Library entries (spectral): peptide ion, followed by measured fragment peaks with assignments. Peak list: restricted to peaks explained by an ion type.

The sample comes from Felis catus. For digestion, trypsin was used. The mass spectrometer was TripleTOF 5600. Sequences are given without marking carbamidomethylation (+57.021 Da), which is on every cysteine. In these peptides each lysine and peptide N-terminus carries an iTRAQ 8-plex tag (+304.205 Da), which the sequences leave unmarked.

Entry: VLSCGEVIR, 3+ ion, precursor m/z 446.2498
133.044, 20.4 <immonium C(cam)>
158.095, 36.9 <y1-NH3+>
175.118, 100.0 <y1+>
288.201, 18.2 <y2+>
404.281, 51.1 <b1+>
573.345, 19.4 <y5+>
Match probability: 0.90

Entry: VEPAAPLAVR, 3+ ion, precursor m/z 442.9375
158.094, 14.3 <y1-NH3+>
169.095, 21.5 <internal PA>
175.118, 69.2 <y1+>
282.179, 36.6 <internal APL>
305.211, 29.0 <intact tag>
328.198, 16.1 <y3-NH3+>
376.285, 17.2 <a1+>
404.279, 81.7 <b1+>
458.300, 21.2 <y4+>
505.326, 13.1 <a2+>
533.319, 99.3 <b2+>
538.338, 9.9 <y5-NH3+>
555.360, 100.0 <y5+>
626.395, 18.2 <y6+>
697.438, 22.0 <y7+>
794.488, 12.4 <y8+>
Match probability: 0.99

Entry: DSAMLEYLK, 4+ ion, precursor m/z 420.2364
104.054, 9.6 <immonium M>
136.076, 100.0 <immonium Y>
245.130, 7.1 <internal ML>
305.214, 10.2 <intact tag>
451.310, 77.1 <y1+>
489.264, 19.6 <b2-H2O+>
507.270, 43.1 <b2+>
550.312, 25.7 <a3+>
560.288, 18.2 <b3-H2O+>
564.410, 8.5 <y2+>
578.307, 52.6 <b3+>
691.332, 8.9 <b4-H2O+>
709.344, 24.3 <b4+>
Match probability: 0.99

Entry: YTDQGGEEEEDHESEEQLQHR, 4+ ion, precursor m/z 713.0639
110.072, 16.9 <immonium H>
136.076, 27.9 <immonium Y>
175.119, 22.0 <y1+>
217.080, 17.8 <internal TD>
312.175, 16.9 <y2+>
440.235, 37.0 <y3+>
440.274, 24.8 <a1+>
468.269, 100.0 <b1+>
551.305, 16.8 <b2-H2O+>
553.328, 34.7 <y4+>
569.324, 28.8 <b2+>
664.353, 11.9 <y5-NH3+>
681.378, 34.6 <y5+>
684.352, 75.5 <b3+>
869.421, 15.4 <b5+>
926.445, 19.3 <b6+>
939.460, 19.8 <y7+>
1008.481, 10.9 <y8-H2O+>
1019.432, 17.3 <y17++>
1026.511, 65.9 <y8+>
1155.545, 23.8 <y9+>
1292.581, 28.0 <y10+>
1647.726, 13.1 <y13-H2O+>
1665.721, 17.1 <y13+>
1776.733, 15.1 <y14-H2O+>
Match probability: 0.99

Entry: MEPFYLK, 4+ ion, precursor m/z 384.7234
102.056, 9.7 <immonium E>
136.076, 94.7 <immonium Y>
305.213, 25.9 <intact tag>
408.265, 12.0 <a1+>
436.253, 68.5 <b1+>
451.315, 100.0 <y1+>
537.294, 12.1 <a2+>
564.400, 12.4 <y2+>
565.296, 54.4 <b2+>
Match probability: 0.99